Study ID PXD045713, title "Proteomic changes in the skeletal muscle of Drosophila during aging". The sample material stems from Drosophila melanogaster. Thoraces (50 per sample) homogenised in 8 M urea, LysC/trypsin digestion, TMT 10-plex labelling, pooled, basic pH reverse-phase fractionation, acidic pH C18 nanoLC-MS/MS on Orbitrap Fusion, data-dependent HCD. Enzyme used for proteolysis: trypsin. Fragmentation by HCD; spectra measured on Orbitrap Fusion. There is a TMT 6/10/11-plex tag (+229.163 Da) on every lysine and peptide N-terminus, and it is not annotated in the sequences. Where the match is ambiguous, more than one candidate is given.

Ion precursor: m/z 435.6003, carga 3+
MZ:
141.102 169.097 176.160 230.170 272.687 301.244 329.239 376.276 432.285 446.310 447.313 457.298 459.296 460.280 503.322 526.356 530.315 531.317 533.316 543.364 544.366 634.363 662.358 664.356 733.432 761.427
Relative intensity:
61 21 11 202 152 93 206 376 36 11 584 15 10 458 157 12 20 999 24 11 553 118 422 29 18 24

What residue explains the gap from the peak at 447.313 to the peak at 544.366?
The gap amounts to 97.053; the matching residue is proline (P) at residue mass 97.053.

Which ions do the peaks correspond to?
376.276 -> y1; 447.313 -> y2; 544.366 -> y3; 272.687 -> y3 2+; 329.239 -> b1; 460.280 -> b2; 531.317 -> b3; 662.358 -> b4; 761.427 -> b5; 526.356 -> y3-H2O; 301.244 -> a1; 432.285 -> a2; 503.322 -> a3; 634.363 -> a4; 733.432 -> a5; 141.102 -> internal PA-CO; 169.097 -> internal PA; 230.170 -> whole tag

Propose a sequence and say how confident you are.
VMAMVPAK
How sure: 0.99
Alternative assignments: none found

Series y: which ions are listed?
y1, y2 and y3.